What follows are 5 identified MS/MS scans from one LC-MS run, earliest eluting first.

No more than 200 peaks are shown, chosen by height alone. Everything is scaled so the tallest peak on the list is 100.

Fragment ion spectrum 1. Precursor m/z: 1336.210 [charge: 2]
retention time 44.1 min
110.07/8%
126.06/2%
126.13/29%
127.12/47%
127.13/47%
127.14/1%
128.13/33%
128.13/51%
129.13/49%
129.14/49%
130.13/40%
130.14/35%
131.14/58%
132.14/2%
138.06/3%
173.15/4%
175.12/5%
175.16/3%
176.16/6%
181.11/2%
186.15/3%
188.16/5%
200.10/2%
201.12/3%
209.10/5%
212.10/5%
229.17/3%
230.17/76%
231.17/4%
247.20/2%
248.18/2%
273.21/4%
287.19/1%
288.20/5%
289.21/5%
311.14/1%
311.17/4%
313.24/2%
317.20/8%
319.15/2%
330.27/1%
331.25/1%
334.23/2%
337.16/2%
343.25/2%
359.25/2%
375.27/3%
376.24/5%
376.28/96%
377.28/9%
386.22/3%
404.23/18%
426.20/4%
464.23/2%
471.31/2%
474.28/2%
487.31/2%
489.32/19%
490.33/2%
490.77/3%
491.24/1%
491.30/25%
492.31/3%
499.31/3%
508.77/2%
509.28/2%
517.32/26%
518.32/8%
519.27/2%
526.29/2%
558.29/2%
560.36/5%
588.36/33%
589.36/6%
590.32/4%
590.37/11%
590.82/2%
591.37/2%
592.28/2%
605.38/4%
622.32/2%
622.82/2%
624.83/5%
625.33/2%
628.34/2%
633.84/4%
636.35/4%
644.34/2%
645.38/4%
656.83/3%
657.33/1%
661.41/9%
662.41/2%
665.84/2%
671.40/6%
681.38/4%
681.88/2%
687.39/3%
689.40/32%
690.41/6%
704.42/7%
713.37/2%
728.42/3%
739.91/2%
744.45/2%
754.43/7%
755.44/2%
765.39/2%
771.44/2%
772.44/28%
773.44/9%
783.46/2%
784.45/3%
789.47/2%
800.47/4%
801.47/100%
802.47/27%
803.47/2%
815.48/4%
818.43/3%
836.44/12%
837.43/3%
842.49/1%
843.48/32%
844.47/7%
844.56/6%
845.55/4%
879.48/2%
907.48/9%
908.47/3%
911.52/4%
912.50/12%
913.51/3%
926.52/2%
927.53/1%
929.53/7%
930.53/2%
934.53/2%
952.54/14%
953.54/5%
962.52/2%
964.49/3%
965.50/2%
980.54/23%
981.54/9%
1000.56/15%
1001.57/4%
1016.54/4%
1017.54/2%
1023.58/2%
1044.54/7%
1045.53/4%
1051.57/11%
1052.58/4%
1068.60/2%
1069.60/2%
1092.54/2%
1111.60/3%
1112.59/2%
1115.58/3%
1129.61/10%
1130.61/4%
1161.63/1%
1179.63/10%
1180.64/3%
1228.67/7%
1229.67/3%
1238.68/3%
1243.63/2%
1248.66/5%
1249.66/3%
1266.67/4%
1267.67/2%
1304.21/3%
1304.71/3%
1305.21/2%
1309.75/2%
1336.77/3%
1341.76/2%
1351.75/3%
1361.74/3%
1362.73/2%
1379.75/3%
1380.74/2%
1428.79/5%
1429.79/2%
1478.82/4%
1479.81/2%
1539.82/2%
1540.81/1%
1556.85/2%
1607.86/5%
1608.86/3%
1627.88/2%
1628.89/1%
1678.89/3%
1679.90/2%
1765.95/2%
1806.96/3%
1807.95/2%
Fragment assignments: H immonium at 110.07 | tag reporter at 126.13 | tag reporter at 127.12 | tag reporter at 127.13 | tag reporter at 127.14 | tag reporter at 128.13 | tag reporter at 128.13 | tag reporter at 129.13 | tag reporter at 129.14 | tag reporter at 130.13 | tag reporter at 130.14 | tag reporter at 131.14 | tag reporter 13C at 132.14 | internal AH-CO at 181.11 | internal AQ at 200.10 | internal SL at 201.12 | internal AH at 209.10 | internal PN at 212.10 | tag ion at 230.17 | tag ion 13C at 231.17 | a1 at 289.21 | internal PNV at 311.17 | b1 at 317.20 | internal HAQ at 337.16 | y1-NH3 at 359.25 | a2 at 376.24 | y1 at 376.28 | y1 13C at 377.28 | b2-H2O at 386.22 | b2 at 404.23 | internal EAQP at 426.20 | y2-NH3 at 474.28 | a3 at 489.32 | a3 13C at 490.33 | y2 at 491.30 | y2 13C at 492.31 | b3-H2O at 499.31 | b3 at 517.32 | b3 13C at 518.32 | a4 at 560.36 | b4 at 588.36 | b4 13C at 589.36 | y3 at 590.37 | y3 13C at 591.37 | b10 2+ at 622.32 | b10 2+ 13C at 622.82 | b11-H2O 2+ at 656.83 | b11-H2O 2+ 13C at 657.33 | a5 at 661.41 | a5 13C at 662.41 | b11 2+ at 665.84 | y4-NH3 at 687.39 | b5 at 689.40 | b5 13C at 690.41 | y4 at 704.42 | b12-H2O 2+ at 713.37 | b6-CH4SO at 772.44 | b6-CH4SO 13C at 773.44 | y5-H2O at 783.46 | y5-NH3 at 784.45 | y5 at 801.47 | y5 13C at 802.47 | y5 13C2 at 803.47 | b6-H2O at 818.43 | b6 at 836.44 | b6 13C at 837.43 | b7-CH4SO at 843.48 | a7 at 879.48 | b7 at 907.48 | b7 13C at 908.47 | y6-H2O at 911.52 | y6-NH3 at 912.50 | y6-NH3 13C at 913.51 | y6 at 929.53 | y6 13C at 930.53 | b8-CH4SO at 980.54 | b8-CH4SO 13C at 981.54 | y7 at 1000.56 | y7 13C at 1001.57 | a8 at 1016.54 | a8 13C at 1017.54 | b8 at 1044.54 | b8 13C at 1045.53 | b9-CH4SO at 1051.57 | b9-CH4SO 13C at 1052.58 | y8-H2O at 1111.60 | y8-NH3 at 1112.59 | b9 at 1115.58 | y8 at 1129.61 | y8 13C at 1130.61 | b10-CH4SO at 1179.63 | b10-CH4SO 13C at 1180.64 | y9 at 1228.67 | y9 13C at 1229.67 | b10 at 1243.63 | b11-CH4SO at 1266.67 | b11-CH4SO 13C at 1267.67 | p-CH4SO 2+ at 1304.21 | p-CH4SO 2+ 13C at 1304.71 | p-CH4SO 2+ 13C2 at 1305.21 | y10 at 1341.76 | b12-CH4SO at 1379.75 | y11 at 1428.79 | y11 13C at 1429.79 | b13-CH4SO at 1478.82 | y12-NH3 at 1539.82 | y12 at 1556.85 | b14-CH4SO at 1607.86 | b14-CH4SO 13C at 1608.86 | y13 at 1627.88 | y13 13C at 1628.89 | b16-CH4SO at 1806.96 | b16-CH4SO 13C at 1807.95
Proposed sequence: [TMT6plex]-SSLATM[Oxidation]AHAQSLVEAQPNVDK[TMT6plex]
Posterior probability: 0.99
Alternatives: -
Chemical formula: C108[13C]8H193N29[15N]2O38S
Protein match: 2-oxoglutarate dehydrogenase complex component E1 (Ogdh, Q60597)
Location: 102-122
Organism: Mus musculus
Measured neutral mass: 2670.405 Da

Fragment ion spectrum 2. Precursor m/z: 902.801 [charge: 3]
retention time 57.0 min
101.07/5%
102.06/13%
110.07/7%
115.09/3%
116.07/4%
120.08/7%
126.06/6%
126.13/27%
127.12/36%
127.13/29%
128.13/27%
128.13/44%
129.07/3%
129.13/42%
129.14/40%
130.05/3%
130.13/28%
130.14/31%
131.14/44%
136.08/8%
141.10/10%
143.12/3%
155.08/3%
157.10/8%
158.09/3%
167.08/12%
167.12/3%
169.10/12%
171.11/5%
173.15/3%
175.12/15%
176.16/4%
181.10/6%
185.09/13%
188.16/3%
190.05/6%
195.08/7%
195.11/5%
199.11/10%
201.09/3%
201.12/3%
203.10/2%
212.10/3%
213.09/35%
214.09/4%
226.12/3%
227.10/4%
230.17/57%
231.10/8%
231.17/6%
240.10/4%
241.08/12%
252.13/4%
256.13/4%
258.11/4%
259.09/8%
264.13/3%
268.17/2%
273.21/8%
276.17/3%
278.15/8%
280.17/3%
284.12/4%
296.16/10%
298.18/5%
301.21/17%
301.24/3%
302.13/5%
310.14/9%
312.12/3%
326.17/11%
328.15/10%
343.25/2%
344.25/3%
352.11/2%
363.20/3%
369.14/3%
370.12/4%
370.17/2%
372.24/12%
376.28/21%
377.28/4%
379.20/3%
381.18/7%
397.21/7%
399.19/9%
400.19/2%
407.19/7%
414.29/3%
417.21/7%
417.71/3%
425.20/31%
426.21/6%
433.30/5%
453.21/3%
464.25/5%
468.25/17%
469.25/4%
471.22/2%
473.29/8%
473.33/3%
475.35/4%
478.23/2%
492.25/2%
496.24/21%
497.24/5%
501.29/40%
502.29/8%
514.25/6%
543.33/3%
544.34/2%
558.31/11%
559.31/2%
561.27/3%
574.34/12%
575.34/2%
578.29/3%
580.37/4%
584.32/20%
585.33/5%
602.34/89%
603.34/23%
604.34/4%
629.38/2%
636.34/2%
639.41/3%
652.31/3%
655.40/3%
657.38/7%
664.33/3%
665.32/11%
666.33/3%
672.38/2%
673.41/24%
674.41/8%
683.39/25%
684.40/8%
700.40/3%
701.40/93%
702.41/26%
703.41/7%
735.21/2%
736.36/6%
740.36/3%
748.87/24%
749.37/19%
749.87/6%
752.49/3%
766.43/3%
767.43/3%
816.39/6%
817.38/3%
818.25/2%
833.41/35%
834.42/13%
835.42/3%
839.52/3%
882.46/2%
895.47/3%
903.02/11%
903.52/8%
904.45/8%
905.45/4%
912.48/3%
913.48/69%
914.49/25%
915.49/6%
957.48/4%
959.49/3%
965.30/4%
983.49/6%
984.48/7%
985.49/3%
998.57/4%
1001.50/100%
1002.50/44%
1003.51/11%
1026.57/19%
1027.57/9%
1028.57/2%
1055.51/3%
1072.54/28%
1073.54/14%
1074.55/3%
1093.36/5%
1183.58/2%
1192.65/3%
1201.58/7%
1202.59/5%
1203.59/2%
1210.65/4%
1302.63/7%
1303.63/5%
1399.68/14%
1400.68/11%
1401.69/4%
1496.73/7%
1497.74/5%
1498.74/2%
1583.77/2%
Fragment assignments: E immonium at 102.06 | tag reporter at 126.13 | tag reporter at 127.12 | tag reporter at 127.13 | tag reporter at 128.13 | tag reporter at 128.13 | tag reporter at 129.13 | tag reporter at 129.14 | tag reporter at 130.13 | tag reporter at 130.14 | tag reporter at 131.14 | internal AP-CO at 141.10 | internal PS-CO at 157.10 | y1-NH3 at 158.09 | internal PS-H2O at 167.08 | internal PP-CO at 167.12 | internal AP at 169.10 | internal PT-CO at 171.11 | y1 at 175.12 | internal PT-H2O at 181.10 | internal PS at 185.09 | internal PP at 195.11 | internal PT at 199.11 | internal AE at 201.09 | internal TV at 201.12 | internal ET-CO at 203.10 | internal PD at 213.09 | internal PD 13C at 214.09 | tag ion at 230.17 | internal ET at 231.10 | tag ion 13C at 231.17 | internal PAS at 256.13 | a1 at 273.21 | y2 at 276.17 | internal PPT-H2O at 278.15 | internal TVP-H2O at 280.17 | internal AET-H2O at 284.12 | internal PPT at 296.16 | internal TVP at 298.18 | b1 at 301.21 | internal AET at 302.13 | internal PTE-H2O at 310.14 | internal PDL at 326.17 | internal PTE at 328.15 | a2 at 344.25 | y3 at 363.20 | internal PASN at 370.17 | b2 at 372.24 | internal PSPP at 379.20 | internal PTEA at 399.19 | internal PTEA 13C at 400.19 | y8 2+ at 417.21 | y8 2+ 13C at 417.71 | internal PPTE at 425.20 | internal PPTE 13C at 426.21 | y4 at 464.25 | internal PASNT at 471.22 | a3 at 473.29 | y10-H2O 2+ at 492.25 | internal PPTEA at 496.24 | internal PPTEA 13C at 497.24 | b3 at 501.29 | b3 13C at 502.29 | y5-NH3 at 561.27 | a4 at 574.34 | a4 13C at 575.34 | y5 at 578.29 | b4-H2O at 584.32 | b4-H2O 13C at 585.33 | b4 at 602.34 | b4 13C at 603.34 | b4 13C2 at 604.34 | y6 at 665.32 | y6 13C at 666.33 | a5 at 673.41 | a5 13C at 674.41 | b5-H2O at 683.39 | b5-H2O 13C at 684.40 | b5 at 701.40 | b5 13C at 702.41 | b5 13C2 at 703.41 | y7 at 736.36 | y15-NH3 2+ at 740.36 | y15 2+ at 748.87 | y15 2+ 13C at 749.37 | y15 2+ 13C2 at 749.87 | y8-NH3 at 816.39 | y8-NH3 13C at 817.38 | y8 at 833.41 | y8 13C at 834.42 | y8 13C2 at 835.42 | b7-H2O at 895.47 | y9 at 904.45 | y9 13C at 905.45 | b7 at 913.48 | b7 13C at 914.49 | b7 13C2 at 915.49 | y10-H2O at 983.49 | y10-NH3 at 984.48 | y10-NH3 13C at 985.49 | a8 at 998.57 | y10 at 1001.50 | y10 13C at 1002.50 | y10 13C2 at 1003.51 | b8 at 1026.57 | b8 13C at 1027.57 | y11-NH3 at 1055.51 | y11 at 1072.54 | y11 13C at 1073.54 | y11 13C2 at 1074.55 | y12-H2O at 1183.58 | b10-H2O at 1192.65 | y12 at 1201.58 | y12 13C at 1202.59 | y12 13C2 at 1203.59 | b10 at 1210.65 | y13 at 1302.63 | y13 13C at 1303.63 | y14 at 1399.68 | y14 13C at 1400.68 | y14 13C2 at 1401.69 | y15 at 1496.73 | y15 13C at 1497.74 | y15 13C2 at 1498.74 | y16 at 1583.77
Proposed sequence: [TMT6plex]-AAETVPDLPSPPTEAPAPASNTSTR
Posterior probability: 0.99
Alternatives: -
Chemical formula: C113[13C]4H189N30[15N]O42
Protein match: TOM1-like protein 2 (Tom1l2, Q5SRX1)
Location: 470-494
Organism: Mus musculus
Measured neutral mass: 2705.381 Da

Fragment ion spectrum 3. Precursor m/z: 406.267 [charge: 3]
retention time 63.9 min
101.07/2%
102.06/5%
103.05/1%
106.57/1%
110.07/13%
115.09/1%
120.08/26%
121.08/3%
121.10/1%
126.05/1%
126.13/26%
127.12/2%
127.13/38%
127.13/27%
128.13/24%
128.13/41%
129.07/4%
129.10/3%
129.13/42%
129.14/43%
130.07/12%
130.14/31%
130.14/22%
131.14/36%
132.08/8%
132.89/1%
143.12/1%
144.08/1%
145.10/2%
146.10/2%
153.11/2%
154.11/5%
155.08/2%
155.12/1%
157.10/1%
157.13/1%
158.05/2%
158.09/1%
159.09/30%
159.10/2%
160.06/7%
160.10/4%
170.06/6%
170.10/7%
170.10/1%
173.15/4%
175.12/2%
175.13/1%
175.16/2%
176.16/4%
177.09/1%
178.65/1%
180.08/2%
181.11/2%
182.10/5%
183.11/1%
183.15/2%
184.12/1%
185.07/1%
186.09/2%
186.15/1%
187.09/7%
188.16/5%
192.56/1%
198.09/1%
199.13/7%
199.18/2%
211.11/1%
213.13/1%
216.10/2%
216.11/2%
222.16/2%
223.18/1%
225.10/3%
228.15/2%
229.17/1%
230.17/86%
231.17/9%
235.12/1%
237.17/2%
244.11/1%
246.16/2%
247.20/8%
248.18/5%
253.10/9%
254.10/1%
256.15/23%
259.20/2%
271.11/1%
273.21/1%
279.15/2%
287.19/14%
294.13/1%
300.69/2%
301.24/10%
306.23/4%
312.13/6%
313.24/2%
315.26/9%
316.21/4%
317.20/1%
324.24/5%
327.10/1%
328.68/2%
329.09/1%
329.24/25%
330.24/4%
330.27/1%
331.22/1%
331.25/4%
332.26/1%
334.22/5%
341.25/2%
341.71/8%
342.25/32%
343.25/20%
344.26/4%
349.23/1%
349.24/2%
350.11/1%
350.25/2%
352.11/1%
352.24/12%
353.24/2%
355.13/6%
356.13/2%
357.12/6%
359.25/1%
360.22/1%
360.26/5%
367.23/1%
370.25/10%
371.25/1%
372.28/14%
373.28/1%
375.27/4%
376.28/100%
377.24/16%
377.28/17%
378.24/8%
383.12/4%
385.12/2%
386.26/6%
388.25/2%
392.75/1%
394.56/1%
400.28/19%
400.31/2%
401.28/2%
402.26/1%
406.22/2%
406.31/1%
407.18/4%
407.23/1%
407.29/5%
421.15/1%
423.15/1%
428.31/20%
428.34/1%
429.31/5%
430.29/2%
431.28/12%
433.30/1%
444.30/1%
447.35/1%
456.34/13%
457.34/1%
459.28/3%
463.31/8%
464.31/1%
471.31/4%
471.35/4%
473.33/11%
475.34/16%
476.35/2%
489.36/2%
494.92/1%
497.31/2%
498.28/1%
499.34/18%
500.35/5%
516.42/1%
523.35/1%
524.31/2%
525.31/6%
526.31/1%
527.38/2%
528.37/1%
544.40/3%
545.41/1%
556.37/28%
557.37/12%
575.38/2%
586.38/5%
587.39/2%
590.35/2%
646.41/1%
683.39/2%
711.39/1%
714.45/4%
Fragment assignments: tag reporter at 126.13 | tag reporter at 127.12 | tag reporter at 127.13 | tag reporter at 127.13 | tag reporter at 128.13 | tag reporter at 128.13 | tag reporter at 129.13 | tag reporter at 129.14 | tag reporter at 130.14 | tag reporter at 130.14 | tag reporter at 131.14 | W immonium at 159.09 | W immonium 13C at 160.10 | tag ion at 230.17 | tag ion 13C at 231.17 | a1 at 259.20 | b1 at 287.19 | y3 2+ at 331.22 | y1-NH3 at 359.25 | a2 at 372.28 | a2 13C at 373.28 | y1 at 376.28 | y1 13C at 377.28 | b2 at 400.28 | b2 13C at 401.28 | a3 at 471.35 | y2 at 475.34 | y2 13C at 476.35 | b3 at 499.34 | b3 13C at 500.35 | a4 at 528.37 | b4 at 556.37 | b4 13C at 557.37
Proposed sequence: [TMT6plex]-GLVGWVK[TMT6plex]
Posterior probability: 0.95
Alternatives: -
Chemical formula: C53[13C]8H99N11[15N]2O12
Protein match: Acylphosphatase-2 (Acyp2, P56375)
Location: 42-48
Organism: Mus musculus
Measured neutral mass: 1215.779 Da

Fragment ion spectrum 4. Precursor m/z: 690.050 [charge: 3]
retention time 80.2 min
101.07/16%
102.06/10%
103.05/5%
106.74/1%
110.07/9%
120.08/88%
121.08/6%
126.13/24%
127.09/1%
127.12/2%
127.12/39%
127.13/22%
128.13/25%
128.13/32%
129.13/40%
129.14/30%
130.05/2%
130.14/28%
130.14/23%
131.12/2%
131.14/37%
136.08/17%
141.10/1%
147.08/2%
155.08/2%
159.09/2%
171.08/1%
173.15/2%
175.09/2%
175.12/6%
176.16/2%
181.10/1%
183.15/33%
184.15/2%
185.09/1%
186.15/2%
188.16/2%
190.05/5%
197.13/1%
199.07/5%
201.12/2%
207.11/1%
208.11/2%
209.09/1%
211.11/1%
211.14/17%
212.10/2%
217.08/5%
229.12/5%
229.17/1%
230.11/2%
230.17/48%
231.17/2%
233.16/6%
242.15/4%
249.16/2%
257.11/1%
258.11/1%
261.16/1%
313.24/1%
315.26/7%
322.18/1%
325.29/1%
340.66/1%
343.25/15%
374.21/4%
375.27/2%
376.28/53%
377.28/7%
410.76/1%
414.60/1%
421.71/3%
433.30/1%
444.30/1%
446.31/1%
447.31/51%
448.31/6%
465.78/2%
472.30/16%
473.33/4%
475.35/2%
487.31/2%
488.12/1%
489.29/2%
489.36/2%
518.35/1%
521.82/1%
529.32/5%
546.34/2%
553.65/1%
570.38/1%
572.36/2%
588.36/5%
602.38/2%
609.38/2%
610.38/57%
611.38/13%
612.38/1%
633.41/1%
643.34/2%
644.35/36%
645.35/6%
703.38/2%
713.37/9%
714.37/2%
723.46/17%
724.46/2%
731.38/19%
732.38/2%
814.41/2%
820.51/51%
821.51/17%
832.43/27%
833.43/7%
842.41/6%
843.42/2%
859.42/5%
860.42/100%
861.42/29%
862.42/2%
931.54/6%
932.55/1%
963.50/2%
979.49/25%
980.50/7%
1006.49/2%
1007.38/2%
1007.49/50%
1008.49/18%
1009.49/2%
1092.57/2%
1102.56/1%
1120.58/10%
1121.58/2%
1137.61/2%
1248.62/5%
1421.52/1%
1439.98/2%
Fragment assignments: Q immonium at 101.07 | E immonium at 102.06 | F immonium at 120.08 | F immonium 13C at 121.08 | tag reporter at 126.13 | tag reporter at 127.12 | tag reporter at 127.12 | tag reporter at 127.13 | tag reporter at 128.13 | tag reporter at 128.13 | tag reporter at 129.13 | tag reporter at 129.14 | tag reporter at 130.14 | tag reporter at 130.14 | tag reporter at 131.14 | Y immonium at 136.08 | internal PL-CO at 183.15 | internal PL-CO 13C at 184.15 | internal SE-H2O at 199.07 | internal PL at 211.14 | internal SE at 217.08 | tag ion at 230.17 | tag ion 13C at 231.17 | internal FL-CO at 233.16 | internal LQ at 242.15 | internal FL at 261.16 | a1 at 315.26 | b1 at 343.25 | internal PLY at 374.21 | y1 at 376.28 | y1 13C at 377.28 | y5 2+ at 410.76 | a2 at 444.30 | y2 at 447.31 | y2 13C at 448.31 | b2 at 472.30 | b3 at 529.32 | y3 at 610.38 | y3 13C at 611.38 | y3 13C2 at 612.38 | b4 at 644.35 | b4 13C at 645.35 | a5 at 703.38 | b5-H2O at 713.37 | b5-H2O 13C at 714.37 | y4 at 723.46 | y4 13C at 724.46 | b5 at 731.38 | b5 13C at 732.38 | y5 at 820.51 | y5 13C at 821.51 | a6 at 832.43 | a6 13C at 833.43 | b6-H2O at 842.41 | b6-H2O 13C at 843.42 | b6 at 860.42 | b6 13C at 861.42 | b6 13C2 at 862.42 | y6-NH3 at 931.54 | y6-NH3 13C at 932.55 | a7 at 979.49 | a7 13C at 980.50 | b7 at 1007.49 | b7 13C at 1008.49 | b7 13C2 at 1009.49 | a8 at 1092.57 | b8-H2O at 1102.56 | b8 at 1120.58 | b8 13C at 1121.58 | b9 at 1248.62
Proposed sequence: [TMT6plex]-LEGDSEFLQPLYAK[TMT6plex]
Posterior probability: 0.99
Alternatives: -
Chemical formula: C90[13C]8H152N18[15N]2O28
Protein match: Delta-sarcoglycan (Sgcd, P82347)
Location: 78-91
Organism: Mus musculus
Measured neutral mass: 2067.128 Da

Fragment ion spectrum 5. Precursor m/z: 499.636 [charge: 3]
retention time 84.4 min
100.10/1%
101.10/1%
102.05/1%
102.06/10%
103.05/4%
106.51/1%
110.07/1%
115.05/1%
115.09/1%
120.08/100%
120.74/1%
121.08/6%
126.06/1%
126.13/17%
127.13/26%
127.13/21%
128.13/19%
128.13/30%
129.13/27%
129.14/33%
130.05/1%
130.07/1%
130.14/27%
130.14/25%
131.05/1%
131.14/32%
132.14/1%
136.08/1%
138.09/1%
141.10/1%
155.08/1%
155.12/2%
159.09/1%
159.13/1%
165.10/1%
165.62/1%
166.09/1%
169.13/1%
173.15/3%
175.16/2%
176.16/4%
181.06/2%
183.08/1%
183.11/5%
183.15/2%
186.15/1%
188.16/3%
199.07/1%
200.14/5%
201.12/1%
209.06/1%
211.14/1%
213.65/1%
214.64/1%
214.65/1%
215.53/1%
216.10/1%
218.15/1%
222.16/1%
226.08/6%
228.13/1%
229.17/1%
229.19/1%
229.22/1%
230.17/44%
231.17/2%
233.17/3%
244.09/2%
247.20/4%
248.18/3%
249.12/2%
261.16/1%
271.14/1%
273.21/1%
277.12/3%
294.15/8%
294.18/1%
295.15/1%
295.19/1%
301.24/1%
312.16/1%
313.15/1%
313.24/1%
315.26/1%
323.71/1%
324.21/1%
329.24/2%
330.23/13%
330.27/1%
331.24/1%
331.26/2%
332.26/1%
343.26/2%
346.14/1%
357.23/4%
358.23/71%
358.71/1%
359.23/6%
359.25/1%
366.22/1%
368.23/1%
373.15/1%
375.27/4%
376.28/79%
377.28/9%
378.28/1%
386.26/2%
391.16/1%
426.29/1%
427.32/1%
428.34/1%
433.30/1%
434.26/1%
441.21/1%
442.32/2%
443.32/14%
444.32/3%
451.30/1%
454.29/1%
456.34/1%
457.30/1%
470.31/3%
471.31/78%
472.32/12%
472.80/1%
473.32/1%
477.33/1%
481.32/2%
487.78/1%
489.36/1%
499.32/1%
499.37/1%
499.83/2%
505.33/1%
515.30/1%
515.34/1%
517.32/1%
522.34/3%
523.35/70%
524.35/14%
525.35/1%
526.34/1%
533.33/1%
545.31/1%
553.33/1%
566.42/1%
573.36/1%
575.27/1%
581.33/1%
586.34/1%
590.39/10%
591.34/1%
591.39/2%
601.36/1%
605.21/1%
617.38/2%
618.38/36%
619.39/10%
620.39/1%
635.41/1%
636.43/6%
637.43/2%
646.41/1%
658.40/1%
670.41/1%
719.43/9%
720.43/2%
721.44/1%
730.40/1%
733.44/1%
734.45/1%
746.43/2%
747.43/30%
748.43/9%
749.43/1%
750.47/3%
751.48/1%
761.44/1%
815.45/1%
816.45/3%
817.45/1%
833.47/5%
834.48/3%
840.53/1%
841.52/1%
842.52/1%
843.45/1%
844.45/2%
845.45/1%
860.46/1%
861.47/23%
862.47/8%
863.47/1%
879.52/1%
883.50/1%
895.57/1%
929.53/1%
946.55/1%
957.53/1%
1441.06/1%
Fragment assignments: E immonium at 102.06 | F immonium at 120.08 | F immonium 13C at 121.08 | tag reporter at 126.13 | tag reporter at 127.13 | tag reporter at 127.13 | tag reporter at 128.13 | tag reporter at 128.13 | tag reporter at 129.13 | tag reporter at 129.14 | tag reporter at 130.14 | tag reporter at 130.14 | tag reporter at 131.14 | tag reporter 13C at 132.14 | internal NL-CO at 200.14 | internal EN-CO at 216.10 | internal EN-H2O at 226.08 | internal NL at 228.13 | tag ion at 230.17 | tag ion 13C at 231.17 | internal LF-CO at 233.17 | internal EN at 244.09 | internal FE-CO at 249.12 | internal LF at 261.16 | internal FE at 277.12 | a1 at 330.23 | a1 13C at 331.24 | b1 at 358.23 | b1 13C at 359.23 | y1-NH3 at 359.25 | internal FEN-H2O at 373.15 | y1 at 376.28 | y1 13C at 377.28 | y1 13C2 at 378.28 | internal FEN at 391.16 | a2 at 443.32 | a2 13C at 444.32 | b2-NH3 at 454.29 | b2 at 471.31 | b2 13C at 472.32 | b2 13C2 at 473.32 | y2-H2O at 505.33 | y2 at 523.35 | y2 13C at 524.35 | y2 13C2 at 525.35 | a3 at 590.39 | a3 13C at 591.39 | b3-NH3 at 601.36 | b3 at 618.38 | b3 13C at 619.39 | b3 13C2 at 620.39 | y3 at 636.43 | y3 13C at 637.43 | a4 at 719.43 | a4 13C at 720.43 | a4 13C2 at 721.44 | b4-NH3 at 730.40 | y4-NH3 at 733.44 | y4-NH3 13C at 734.45 | b4 at 747.43 | b4 13C at 748.43 | b4 13C2 at 749.43 | y4 at 750.47 | y4 13C at 751.48 | a5 at 833.47 | a5 13C at 834.48 | b5-NH3 at 844.45 | b5-NH3 13C at 845.45 | b5 at 861.47 | b5 13C at 862.47 | b5 13C2 at 863.47 | y5 at 879.52 | b6-NH3 at 957.53
Proposed sequence: [TMT6plex]-QLFENLFK[TMT6plex]
Posterior probability: 0.99
Alternatives: -
Chemical formula: C66[13C]8H115N13[15N]2O17
Protein match: AFG1-like ATPase (Afg1l, Q3V384)
Location: 228-235
Organism: Mus musculus
Measured neutral mass: 1495.886 Da

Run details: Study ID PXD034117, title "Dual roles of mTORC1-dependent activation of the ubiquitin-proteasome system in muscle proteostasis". organism=Mus musculus. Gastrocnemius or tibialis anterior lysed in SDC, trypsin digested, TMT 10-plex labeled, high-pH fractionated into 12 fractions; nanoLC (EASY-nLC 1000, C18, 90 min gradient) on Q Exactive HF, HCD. Experimental condition: material: skeletal muscle. The proteins underwent trypsin digestion. Note that the instrument was Q Exactive HF.